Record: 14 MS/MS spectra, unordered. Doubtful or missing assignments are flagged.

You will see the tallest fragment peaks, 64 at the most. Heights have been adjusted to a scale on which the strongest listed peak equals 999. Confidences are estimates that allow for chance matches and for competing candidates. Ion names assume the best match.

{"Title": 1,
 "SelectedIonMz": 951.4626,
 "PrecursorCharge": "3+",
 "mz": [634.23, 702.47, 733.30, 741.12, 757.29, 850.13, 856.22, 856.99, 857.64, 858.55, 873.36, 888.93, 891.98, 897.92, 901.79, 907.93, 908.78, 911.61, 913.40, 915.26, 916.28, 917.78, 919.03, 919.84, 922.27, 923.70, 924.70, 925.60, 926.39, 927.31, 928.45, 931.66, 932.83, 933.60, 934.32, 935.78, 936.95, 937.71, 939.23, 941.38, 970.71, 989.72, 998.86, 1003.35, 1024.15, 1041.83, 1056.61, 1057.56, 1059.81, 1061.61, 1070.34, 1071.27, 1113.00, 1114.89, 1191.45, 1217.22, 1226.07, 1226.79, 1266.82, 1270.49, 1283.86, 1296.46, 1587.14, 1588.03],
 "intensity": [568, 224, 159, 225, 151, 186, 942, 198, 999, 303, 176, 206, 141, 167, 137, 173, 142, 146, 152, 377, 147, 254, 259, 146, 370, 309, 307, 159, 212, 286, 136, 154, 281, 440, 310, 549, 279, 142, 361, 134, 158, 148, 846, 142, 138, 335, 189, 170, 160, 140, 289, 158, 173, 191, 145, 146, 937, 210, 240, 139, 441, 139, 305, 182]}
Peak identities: y8 = 857.64, y9 = 970.71, y10 = 1041.83, y12 = 1266.82, y12 2+ = 634.23, y17 2+ = 941.38, y19 2+ = 1070.34, b14 = 1587.14, b18 2+ = 998.86, b18-H2O 2+ = 989.72, b24-H2O 2+ = 1296.46, y22 2+ or b22 2+ = 1226.07, y8 isotope = 858.55, b14 isotope = 1588.03
Possible peptides: {"TDDAPTIEEIKDEEPQALPTQESAPK": "50%"}

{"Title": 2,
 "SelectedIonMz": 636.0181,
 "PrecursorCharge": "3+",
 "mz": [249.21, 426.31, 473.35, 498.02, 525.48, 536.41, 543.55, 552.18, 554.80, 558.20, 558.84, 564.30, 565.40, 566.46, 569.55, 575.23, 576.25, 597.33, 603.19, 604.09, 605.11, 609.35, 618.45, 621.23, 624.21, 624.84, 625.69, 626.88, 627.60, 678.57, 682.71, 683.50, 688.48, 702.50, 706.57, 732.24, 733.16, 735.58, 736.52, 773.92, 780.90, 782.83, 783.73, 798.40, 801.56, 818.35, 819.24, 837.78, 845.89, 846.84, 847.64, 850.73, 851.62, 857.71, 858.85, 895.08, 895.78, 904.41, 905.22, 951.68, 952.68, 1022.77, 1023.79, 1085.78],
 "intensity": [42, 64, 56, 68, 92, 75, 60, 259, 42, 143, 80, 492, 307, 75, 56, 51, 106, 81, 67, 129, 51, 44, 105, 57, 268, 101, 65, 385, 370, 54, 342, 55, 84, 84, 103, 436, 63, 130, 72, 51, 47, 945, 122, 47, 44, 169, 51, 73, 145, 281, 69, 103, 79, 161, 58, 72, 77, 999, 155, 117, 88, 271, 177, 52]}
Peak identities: y8 = 857.71, y9 2+ = 498.02, y11 2+ = 576.25, y13 2+ = 682.71, y14 2+ = 732.24, y15 2+ = 782.83, y16 2+ = 818.35, y17 2+ = 846.84, y18 2+ = 904.41, b11 2+ = 525.48, y8 isotope = 858.85
Possible peptides: {"VNGATVN[Deamidated]VGVHPSNVVITK": "20%", "VN[Deamidated]GATVNVGVHPSNVVITK": "20%", "VNGATVNVGVHPSN[Deamidated]VVITK": "15%"}

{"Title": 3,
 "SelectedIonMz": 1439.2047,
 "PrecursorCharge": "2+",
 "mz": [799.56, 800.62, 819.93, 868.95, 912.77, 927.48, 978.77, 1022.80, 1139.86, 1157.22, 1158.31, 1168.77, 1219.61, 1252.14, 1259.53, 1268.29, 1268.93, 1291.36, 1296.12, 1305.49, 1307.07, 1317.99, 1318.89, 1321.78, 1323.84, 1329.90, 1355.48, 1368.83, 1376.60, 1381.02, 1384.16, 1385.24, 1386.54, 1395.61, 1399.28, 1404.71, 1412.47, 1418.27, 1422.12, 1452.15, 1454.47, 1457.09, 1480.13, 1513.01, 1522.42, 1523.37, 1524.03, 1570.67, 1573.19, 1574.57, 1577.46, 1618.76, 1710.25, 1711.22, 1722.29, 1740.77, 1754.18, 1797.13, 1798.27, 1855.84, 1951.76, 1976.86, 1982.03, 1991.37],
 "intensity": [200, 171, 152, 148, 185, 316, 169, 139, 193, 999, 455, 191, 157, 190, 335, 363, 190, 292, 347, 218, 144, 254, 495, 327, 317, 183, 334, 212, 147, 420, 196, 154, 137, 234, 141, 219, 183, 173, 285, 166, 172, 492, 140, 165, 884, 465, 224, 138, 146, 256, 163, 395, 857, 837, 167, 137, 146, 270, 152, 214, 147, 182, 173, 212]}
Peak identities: no ion series assigned
Possible peptides: not identified

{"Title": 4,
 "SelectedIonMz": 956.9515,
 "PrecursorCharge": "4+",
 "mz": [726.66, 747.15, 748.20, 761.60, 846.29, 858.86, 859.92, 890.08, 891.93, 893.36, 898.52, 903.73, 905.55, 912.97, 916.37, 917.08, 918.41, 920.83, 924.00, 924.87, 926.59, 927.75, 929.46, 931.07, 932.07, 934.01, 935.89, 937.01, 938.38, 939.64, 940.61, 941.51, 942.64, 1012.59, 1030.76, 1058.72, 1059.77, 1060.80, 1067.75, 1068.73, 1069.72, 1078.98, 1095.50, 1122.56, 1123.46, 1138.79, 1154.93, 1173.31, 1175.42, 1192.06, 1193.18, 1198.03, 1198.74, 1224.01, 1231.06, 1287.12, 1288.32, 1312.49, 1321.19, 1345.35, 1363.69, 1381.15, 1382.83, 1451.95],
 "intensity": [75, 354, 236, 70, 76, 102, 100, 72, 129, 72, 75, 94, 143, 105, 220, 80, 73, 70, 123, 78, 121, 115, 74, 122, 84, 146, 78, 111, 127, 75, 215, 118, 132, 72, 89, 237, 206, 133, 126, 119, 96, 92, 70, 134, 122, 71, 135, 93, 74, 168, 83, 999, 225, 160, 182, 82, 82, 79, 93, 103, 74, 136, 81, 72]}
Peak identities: y19 2+ = 1078.98, b9 = 1095.50, b18 2+ = 1012.59, b13-H2O 2+ = 747.15
Possible peptides: {"HVEDDTRELADQTTGLNKPAAEMDKPAEAQEEER via the M+1 peak": "25%"}

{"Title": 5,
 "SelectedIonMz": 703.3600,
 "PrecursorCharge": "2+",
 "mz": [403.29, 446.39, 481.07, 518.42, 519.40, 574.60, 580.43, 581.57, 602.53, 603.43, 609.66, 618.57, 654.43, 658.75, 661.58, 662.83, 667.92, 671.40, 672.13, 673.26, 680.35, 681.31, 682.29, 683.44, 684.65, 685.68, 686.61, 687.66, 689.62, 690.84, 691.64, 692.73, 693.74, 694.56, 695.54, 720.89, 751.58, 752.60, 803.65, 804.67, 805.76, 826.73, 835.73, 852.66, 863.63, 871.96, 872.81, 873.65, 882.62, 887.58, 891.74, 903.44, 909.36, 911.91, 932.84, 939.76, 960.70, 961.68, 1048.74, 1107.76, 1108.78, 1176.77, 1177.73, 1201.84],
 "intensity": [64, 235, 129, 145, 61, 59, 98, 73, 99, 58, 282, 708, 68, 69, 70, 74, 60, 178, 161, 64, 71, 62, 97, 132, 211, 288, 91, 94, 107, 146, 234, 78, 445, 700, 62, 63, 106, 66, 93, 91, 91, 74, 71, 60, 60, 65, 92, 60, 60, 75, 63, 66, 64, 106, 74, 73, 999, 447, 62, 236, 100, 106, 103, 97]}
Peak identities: y5 = 580.43, y8 = 863.63, y9 = 960.70, y9 2+ = 481.07, y10 = 1107.76, y11 2+ = 618.57, b4 = 446.39, b8 = 826.73, precursor-H2O 2+ = 694.56, y9 isotope = 961.68, y10 isotope = 1108.78
Possible peptides: {"AVQM[Oxidation]PGLLW[Dioxidation]GASK": "85%"}
Organism: Selaginella moellendorffii
Residues the ladder does not order: A1-V2, G6-L8, W9-K13

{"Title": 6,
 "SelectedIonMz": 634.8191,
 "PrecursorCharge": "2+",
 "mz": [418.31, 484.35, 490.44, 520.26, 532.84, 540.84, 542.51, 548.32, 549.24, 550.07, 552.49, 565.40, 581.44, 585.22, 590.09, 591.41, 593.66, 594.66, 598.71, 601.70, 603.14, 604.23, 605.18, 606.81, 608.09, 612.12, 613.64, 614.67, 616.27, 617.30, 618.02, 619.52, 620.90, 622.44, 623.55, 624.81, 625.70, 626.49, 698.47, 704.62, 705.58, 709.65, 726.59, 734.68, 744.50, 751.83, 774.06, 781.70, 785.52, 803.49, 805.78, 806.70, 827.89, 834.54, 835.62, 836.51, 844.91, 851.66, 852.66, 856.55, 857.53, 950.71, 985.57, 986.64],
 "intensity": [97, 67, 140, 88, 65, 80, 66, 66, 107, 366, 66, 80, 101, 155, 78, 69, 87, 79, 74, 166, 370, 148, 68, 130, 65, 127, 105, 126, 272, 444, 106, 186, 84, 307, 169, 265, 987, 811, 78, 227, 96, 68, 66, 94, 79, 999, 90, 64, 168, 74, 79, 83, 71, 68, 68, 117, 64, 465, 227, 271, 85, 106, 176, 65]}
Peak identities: y5 = 490.44, y7 = 704.62, y8 = 851.66, y9 = 950.71, b4 = 418.31, b5 = 565.40, b8 = 836.51, y8-NH3 = 834.54, b5-NH3 = 548.32, precursor-H2O 2+ = 625.70, y7 isotope = 705.58, y8 isotope = 852.66
Possible peptides: {"M[Oxidation]GNVFTIGQGTK": "99%"}
Residues the ladder does not order: M1-N3, T6-I7, Q9-K12

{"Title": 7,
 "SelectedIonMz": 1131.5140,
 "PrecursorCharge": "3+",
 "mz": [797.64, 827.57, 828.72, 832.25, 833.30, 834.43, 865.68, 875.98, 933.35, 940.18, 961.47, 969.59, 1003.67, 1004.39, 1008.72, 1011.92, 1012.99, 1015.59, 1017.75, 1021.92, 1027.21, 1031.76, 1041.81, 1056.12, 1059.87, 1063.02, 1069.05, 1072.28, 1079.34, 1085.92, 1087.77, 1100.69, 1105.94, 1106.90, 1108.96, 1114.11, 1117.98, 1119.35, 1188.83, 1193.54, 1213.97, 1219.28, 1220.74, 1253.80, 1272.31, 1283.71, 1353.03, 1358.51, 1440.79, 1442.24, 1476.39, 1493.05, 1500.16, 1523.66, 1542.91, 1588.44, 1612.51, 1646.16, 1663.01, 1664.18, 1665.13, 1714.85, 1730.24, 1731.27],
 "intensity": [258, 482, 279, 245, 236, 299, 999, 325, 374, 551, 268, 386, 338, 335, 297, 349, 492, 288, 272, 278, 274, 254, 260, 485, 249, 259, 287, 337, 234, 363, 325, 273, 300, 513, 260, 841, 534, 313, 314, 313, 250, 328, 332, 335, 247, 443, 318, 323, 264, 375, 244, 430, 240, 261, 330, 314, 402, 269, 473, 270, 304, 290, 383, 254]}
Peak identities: y6 = 827.57, y8 = 1011.92, y10 = 1253.80, y14 = 1730.24, y14 2+ = 865.68, b13 = 1493.05, b15 = 1663.01, b15 2+ = 832.25, b7-H2O = 834.43, b20-H2O 2+ = 1117.98, y6 isotope = 828.72, b15 isotope = 1664.18, y14 isotope = 1731.27
Possible peptides: {"M[Oxidation]SFEPEDLNGNLEGLSPYELEALSDWEYK via the M+1 peak": "65%", "M[Oxidation]SFEPEDLN[Deamidated]GNLEGLSPYELEALSDWEYK": "5%"}

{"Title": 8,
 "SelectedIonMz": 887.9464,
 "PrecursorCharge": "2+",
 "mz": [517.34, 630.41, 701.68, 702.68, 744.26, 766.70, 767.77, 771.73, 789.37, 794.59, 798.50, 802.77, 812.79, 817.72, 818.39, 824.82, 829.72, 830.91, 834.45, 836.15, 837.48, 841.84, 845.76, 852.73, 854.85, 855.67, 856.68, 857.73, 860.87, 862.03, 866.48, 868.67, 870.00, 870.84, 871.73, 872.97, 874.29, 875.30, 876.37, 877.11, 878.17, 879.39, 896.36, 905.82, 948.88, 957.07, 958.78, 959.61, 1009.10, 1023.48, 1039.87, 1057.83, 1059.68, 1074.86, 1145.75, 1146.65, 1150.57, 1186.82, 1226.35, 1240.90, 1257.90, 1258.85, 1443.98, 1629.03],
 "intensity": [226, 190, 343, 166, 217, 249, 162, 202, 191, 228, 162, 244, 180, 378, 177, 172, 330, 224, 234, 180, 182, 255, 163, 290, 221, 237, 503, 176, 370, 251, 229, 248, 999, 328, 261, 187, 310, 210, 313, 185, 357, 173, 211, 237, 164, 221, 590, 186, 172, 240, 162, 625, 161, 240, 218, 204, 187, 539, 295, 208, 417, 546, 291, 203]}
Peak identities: y6 = 701.68, y7 = 829.72, y8 = 958.78, y9 = 1057.83, y10 = 1186.82, y11 = 1257.90, y13 = 1443.98, b7 = 817.72, b10 = 1145.75, b11 = 1258.85, b14 = 1629.03, y11-NH3 or b11-H2O = 1240.90, y6 isotope = 702.68, y7 isotope = 830.91, y8 isotope = 959.61
Possible peptides: {"LW[Dioxidation]GEAEVEQAIQELK": "90%"}
Organism: Selaginella moellendorffii
Residues the ladder does not order: L1-W2, G3-E4, Q12-L14

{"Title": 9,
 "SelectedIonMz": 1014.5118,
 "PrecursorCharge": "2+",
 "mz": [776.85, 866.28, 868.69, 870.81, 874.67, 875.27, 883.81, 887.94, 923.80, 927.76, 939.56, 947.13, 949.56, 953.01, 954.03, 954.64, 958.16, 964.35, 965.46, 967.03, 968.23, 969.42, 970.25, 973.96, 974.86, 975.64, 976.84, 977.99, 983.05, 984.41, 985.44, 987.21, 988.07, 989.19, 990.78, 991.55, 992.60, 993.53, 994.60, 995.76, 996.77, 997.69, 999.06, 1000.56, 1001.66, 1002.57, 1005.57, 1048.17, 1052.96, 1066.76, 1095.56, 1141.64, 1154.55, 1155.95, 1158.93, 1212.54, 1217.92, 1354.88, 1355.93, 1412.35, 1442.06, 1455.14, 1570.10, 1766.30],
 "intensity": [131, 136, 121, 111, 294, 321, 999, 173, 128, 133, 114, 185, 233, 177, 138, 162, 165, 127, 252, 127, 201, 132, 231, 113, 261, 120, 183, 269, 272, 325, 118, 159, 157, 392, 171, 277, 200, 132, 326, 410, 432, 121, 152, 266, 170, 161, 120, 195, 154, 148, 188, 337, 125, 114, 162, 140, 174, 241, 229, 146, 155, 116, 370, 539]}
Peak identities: y8 = 870.81, y10 = 1141.64, b13 = 1158.93, b15 = 1354.88, b17 = 1570.10, b19 = 1766.30, b19 2+ = 883.81, y14 or b16 = 1442.06, precursor-H2O 2+ = 1005.57, b15 isotope = 1355.93
Possible peptides: {"GNVASASGSGVDRPVSQPVPF": "30%"}

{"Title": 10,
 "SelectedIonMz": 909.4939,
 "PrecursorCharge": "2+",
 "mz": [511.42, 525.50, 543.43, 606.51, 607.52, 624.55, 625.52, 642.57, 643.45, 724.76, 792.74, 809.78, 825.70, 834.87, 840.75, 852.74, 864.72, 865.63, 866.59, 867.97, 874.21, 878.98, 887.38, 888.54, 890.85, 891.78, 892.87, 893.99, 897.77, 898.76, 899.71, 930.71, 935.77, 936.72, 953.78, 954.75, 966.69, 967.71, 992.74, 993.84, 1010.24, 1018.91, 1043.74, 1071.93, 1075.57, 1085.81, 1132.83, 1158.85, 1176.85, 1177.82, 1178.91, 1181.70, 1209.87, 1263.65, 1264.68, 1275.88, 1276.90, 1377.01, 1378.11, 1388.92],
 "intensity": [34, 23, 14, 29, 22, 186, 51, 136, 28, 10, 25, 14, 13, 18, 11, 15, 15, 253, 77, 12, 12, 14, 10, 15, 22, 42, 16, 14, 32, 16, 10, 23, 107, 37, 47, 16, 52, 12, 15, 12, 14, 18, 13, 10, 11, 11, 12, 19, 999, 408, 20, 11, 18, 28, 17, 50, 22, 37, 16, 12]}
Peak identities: y7 = 865.63, y8 = 966.69, y10 = 1176.85, y11 = 1275.88, y12 = 1377.01, b6 = 642.57, b9 = 953.78, b12 = 1276.90, b6-H2O = 624.55, b9-H2O = 935.77, b6 isotope = 643.45, y7 isotope = 866.59, b9 isotope = 954.75, y8 isotope = 967.71, y10 isotope = 1177.82, y12 isotope = 1378.11
Possible peptides: {"VTQITVPLTPPEGFYR": "90%"}
Organism: Selaginella moellendorffii
Residues the ladder does not order: V1-I4, P7-L8, P10-E12, G13-R16

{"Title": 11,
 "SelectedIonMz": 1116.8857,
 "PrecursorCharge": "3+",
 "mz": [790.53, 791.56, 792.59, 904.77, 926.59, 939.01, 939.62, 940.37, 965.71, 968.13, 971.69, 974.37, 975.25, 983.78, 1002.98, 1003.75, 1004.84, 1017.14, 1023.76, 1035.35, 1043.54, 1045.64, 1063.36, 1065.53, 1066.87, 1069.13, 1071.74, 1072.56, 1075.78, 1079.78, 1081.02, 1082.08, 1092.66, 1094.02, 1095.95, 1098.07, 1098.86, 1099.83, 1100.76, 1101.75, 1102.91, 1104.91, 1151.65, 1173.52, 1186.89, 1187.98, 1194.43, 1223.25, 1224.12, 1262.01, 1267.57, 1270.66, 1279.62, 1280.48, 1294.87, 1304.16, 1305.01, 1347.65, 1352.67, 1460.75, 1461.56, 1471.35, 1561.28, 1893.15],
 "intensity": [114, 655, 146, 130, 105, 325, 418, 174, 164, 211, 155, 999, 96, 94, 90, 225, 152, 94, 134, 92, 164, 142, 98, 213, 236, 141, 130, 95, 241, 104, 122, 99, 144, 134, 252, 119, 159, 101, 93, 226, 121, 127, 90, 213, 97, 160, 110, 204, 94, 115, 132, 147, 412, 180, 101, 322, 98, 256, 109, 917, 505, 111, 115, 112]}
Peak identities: y7 = 791.56, y23 2+ = 1304.16, y24 2+ = 1347.65, y26 2+ = 1460.75, y26 3+ = 974.37, b21 2+ = 1173.52, b22 2+ = 1223.25, b23 2+ = 1279.62, b23-H2O 2+ = 1270.66, a13 = 1352.67, y7 isotope = 792.59
Possible peptides: {"VEAEPESPQGQEVFHDLPQQ[Deamidated]VVLPPESFSK": "30%", "VEAEPESPQGQEVFHDLPQ[Deamidated]QVVLPPESFSK": "30%", "VEAEPESPQ[Deamidated]GQEVFHDLPQQVVLPPESFSK": "10%", "VEAEPESPQGQ[Deamidated]EVFHDLPQQVVLPPESFSK": "10%"}
Organism: Selaginella moellendorffii

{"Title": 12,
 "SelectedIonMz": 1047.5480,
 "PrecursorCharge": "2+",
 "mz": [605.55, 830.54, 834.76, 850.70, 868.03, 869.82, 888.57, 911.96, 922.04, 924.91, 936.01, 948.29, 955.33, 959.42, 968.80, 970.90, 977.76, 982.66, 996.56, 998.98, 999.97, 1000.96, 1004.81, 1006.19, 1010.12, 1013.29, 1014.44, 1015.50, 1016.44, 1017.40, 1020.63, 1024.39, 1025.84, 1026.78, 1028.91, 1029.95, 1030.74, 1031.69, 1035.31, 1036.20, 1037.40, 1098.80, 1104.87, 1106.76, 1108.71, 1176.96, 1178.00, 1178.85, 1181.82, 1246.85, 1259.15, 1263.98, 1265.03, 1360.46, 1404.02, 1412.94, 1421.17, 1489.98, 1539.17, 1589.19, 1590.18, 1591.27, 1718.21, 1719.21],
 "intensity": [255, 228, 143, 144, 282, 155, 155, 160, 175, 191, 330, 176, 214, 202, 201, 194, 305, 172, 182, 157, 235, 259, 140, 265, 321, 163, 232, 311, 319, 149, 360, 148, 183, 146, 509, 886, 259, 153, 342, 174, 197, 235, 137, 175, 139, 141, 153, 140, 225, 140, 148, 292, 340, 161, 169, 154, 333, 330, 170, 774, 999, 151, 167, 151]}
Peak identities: no ion series assigned
Possible peptides: no reliable match

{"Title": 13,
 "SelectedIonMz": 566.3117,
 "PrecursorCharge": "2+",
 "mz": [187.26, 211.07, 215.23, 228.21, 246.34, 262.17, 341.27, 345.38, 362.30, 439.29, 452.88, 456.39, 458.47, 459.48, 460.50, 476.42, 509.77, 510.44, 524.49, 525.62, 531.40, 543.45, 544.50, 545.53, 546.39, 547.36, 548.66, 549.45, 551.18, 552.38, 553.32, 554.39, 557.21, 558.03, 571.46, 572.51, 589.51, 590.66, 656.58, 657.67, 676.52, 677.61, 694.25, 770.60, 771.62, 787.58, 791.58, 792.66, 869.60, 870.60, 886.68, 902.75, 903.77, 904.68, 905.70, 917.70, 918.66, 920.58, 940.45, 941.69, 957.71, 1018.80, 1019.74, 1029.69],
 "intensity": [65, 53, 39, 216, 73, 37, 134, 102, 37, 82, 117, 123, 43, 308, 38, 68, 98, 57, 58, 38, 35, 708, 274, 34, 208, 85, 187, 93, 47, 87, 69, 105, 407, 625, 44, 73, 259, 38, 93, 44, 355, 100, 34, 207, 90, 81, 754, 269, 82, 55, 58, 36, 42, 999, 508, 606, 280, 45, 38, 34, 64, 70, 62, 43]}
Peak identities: y2 = 246.34, y3 = 345.38, y5 = 676.52, y6 = 791.58, y7 = 904.68, y7 2+ = 452.88, y8 = 1018.80, b2 = 228.21, b3 = 341.27, b4 = 456.39, b6 = 787.58, b8 = 957.71, y4-NH3 = 546.39, b4-NH3 = 439.29, b5-NH3 = 552.38, b7-NH3 = 869.60, precursor-H2O 2+ = 557.21, y4-NH3 isotope = 547.36, y5 isotope = 677.61, y6 isotope = 792.66, b7-NH3 isotope = 870.60, y7 isotope = 905.70
Possible peptides: {"LNLDLW[Dioxidation]VAR": "90%"}
Residues the ladder does not order: L5-W6

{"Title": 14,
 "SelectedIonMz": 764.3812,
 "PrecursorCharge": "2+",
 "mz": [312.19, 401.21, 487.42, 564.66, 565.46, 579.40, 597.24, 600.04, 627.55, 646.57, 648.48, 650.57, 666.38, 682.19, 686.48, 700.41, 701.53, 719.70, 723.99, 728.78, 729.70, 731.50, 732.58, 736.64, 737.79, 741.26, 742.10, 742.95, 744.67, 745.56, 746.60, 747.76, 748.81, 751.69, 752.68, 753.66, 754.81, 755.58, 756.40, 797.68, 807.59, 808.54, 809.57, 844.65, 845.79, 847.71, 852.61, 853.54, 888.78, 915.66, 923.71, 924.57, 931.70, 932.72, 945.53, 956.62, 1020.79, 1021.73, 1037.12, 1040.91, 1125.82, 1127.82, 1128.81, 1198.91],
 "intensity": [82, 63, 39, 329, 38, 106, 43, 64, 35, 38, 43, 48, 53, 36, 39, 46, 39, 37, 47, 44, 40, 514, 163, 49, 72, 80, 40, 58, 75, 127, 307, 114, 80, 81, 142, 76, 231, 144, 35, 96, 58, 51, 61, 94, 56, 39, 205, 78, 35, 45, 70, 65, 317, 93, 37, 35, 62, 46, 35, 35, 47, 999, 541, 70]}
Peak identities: y7 = 731.50, y8 = 844.65, y9 = 931.70, y11 = 1127.82, y11 2+ = 564.66, y12 = 1198.91, y12 2+ = 600.04, b8 = 797.68, y5-H2O = 487.42, b3-H2O = 312.19, b6-H2O = 579.40, y7 isotope = 732.58, y8 isotope = 845.79, y9 isotope = 932.72, y11 isotope = 1128.81
Possible peptides: {"EQ[Deamidated]AAPVSLPEETGAK": "65%"}

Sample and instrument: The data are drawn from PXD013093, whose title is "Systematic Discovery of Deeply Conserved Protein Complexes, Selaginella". The sample was prepared from Selaginella moellendorffii. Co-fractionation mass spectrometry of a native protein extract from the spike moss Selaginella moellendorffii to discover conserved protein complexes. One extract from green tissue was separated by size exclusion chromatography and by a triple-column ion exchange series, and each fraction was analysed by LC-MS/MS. Digestion enzyme: trypsin. The measurements were made on Orbitrap Fusion Lumos. Fragment masses are of low resolution, good to about 0.5 m/z.